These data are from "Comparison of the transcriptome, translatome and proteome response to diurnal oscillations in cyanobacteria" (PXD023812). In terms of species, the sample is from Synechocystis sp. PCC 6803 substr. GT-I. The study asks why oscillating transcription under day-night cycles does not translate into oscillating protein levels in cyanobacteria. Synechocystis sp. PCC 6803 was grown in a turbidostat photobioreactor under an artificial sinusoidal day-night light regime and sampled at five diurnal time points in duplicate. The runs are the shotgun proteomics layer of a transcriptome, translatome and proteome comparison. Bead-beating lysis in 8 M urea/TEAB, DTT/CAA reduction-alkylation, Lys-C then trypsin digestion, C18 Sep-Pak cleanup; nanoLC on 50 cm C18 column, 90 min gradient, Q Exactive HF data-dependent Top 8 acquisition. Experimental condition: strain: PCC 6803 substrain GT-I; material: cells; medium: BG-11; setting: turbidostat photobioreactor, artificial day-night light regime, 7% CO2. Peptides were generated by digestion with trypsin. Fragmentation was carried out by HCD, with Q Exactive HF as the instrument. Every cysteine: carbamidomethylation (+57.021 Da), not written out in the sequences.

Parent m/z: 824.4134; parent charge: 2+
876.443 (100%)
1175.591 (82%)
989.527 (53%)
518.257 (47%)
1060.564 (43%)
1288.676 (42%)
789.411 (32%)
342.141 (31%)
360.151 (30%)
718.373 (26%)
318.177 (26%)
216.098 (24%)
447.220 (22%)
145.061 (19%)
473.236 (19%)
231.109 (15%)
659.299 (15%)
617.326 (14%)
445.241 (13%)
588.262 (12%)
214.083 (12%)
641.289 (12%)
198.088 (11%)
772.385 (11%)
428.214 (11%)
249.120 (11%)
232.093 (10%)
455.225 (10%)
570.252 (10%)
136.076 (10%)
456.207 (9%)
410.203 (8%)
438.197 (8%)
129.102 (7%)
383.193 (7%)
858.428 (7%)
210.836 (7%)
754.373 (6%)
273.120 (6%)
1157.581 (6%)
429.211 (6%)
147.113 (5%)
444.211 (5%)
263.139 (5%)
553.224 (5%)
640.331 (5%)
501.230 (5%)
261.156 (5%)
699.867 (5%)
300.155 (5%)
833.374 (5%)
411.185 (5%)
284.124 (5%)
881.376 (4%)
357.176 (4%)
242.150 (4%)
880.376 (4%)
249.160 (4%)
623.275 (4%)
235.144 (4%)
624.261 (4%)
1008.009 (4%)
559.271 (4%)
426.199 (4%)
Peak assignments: y1-18 129.10 | b2 145.06 | y1 147.11 | int. SQ-18 198.09 | b3-18 214.08 | int. SQ 216.10 | b3 232.09 | int. QL 242.15 | y2 261.16 | int. GSQ 273.12 | int. LDA 300.16 | y3 318.18 | b4-18 342.14 | int. QLD 357.18 | b4 360.15 | int. QLDA 428.21 | y4-18 429.21 | int. SQLD 444.21 | a5 445.24 | y4 447.22 | b5-18 455.23 | b5-17 456.21 | b5 473.24 | y5-17 501.23 | y5 518.26 | b6-18 570.25 | b6 588.26 | y6 617.33 | b7-18 641.29 | b7 659.30 | y14-18^2+ 699.87 | y7 718.37 | b8-18 754.37 | b8 772.39 | y8 789.41 | y9-18 858.43 | y9 876.44 | y10 989.53 | y11 1060.56 | y12-18 1157.58 | y12 1175.59 | y13 1288.68
Assignment: SGSQLDALSATVAEGNK
Reliability: 0.99
PTMs: none
Molecular formula: C67H114N20O28
Bonds covered: 15 of 16
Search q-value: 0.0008
Protein match: C-phycocyanin beta subunit (cpcB, Q54714)
Position in protein: 20-36
Protein's organism: Synechocystis sp.
Termini: one end was not made by the enzyme
Order not fixed by the main ion series: S1-G2